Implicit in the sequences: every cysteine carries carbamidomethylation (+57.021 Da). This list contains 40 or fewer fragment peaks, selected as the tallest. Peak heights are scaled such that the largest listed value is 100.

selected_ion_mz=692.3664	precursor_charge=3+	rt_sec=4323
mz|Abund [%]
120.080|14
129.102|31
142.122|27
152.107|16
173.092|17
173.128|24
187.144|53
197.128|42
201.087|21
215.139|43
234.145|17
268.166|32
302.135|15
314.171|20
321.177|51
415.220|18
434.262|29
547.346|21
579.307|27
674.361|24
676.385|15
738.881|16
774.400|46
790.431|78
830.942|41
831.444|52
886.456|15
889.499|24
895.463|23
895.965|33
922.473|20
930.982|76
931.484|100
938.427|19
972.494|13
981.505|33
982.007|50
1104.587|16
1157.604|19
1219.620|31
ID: LTAELAEKDNTVNELLSSK, 99%
PTMs: none
Chemical formula: C88H151N23O34
Intensity explained: 89%
Source protein: Uncharacterized protein (KIW84_074098, A0A9D4VSV0)
Position in protein: 1056-1074
Order not shown by the fragments: N10-T11, S18-K19
Identified fragments: 129.10: y1-18, 173.09: int TA, 187.14: a2, 197.13: b2-18, 201.09: int AE, 215.14: b2, 234.15: y2, 268.17: b3-18, 302.14: int TAE, 314.17: int AEL, 321.18: y3, 415.22: b4, 434.26: y4, 547.35: y5, 674.36: y12(2+), 676.39: y6, 738.88: y13(2+), 774.40: y14(2+), 790.43: y7, 830.94: y15(2+), 831.44: y15(2+) isotope, 886.46: y16-18(2+), 889.50: y8, 895.46: y16(2+), 895.97: y16(2+) isotope, 922.47: y17-17(2+), 930.98: y17(2+), 931.48: y17(2+) isotope, 972.49: y18-18(2+), 981.51: y18(2+), 982.01: y18(2+) isotope, 1104.59: y10, 1219.62: y11

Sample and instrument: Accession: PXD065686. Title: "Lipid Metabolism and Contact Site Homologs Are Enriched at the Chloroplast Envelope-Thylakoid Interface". Source organism: Lathyrus oleraceus. Digestion enzyme: trypsin. The instrument used was Orbitrap Eclipse.